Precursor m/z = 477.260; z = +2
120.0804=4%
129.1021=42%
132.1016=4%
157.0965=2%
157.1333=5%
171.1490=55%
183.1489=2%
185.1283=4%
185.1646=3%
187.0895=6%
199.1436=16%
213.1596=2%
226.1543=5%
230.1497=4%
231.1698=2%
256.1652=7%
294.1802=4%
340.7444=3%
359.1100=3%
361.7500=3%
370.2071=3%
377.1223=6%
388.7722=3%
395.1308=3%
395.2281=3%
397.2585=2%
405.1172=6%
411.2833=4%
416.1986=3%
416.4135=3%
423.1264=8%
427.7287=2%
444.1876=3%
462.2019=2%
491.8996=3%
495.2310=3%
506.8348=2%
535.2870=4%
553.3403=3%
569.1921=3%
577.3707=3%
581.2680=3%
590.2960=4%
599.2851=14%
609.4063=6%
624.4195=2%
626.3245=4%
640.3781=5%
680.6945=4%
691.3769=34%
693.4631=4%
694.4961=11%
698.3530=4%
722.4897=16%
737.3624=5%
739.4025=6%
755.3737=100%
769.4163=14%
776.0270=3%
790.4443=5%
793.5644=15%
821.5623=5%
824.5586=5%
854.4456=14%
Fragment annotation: y2 +KF (294.1802), y3 +T (395.2281), y5 +GM[+15.9949] (599.2851), y6 +V (698.3530), y7 +G (755.3737), y8 +V (854.4456), y8^2 (427.7287), b2 +VV (199.1436), b3 +G (256.1652), y5-64 (535.2870), y7-64 (691.3769), y7-18 (737.3624), y8-64 (790.4443), a2 (171.1490), internal VG-28 (129.1021), internal VG (157.0965), internal TK (230.1497), immonium F (120.0804)
Peptide: VVGVGM[+15.9949]TKF (confident)
Elemental formula: C43H72N10O12S | Monoisotopic mass: 952.5052 Da | Share of listed intensity explained: 60% | Protein match: Sterol carrier protein 2 (SCP2, P22307) | Protein positions: 16-24 | Residues the ladder does not order: G5-M6, K8-F9

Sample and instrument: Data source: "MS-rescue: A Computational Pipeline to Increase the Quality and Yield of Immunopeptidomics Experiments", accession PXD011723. The sample originates from Homo sapiens. Immunopeptidomics of the Jurkat T-cell leukemia line, in which HLA class I peptides were isolated after cell lysis with different detergents at concentrations above or below their critical micelle concentration. The data serve to test a computational pipeline that refines peptide-spectrum assignment using the HLA allele binding specificities of the cell line. Measurement was carried out with no protease digestion. Data were collected on Orbitrap Fusion Lumos.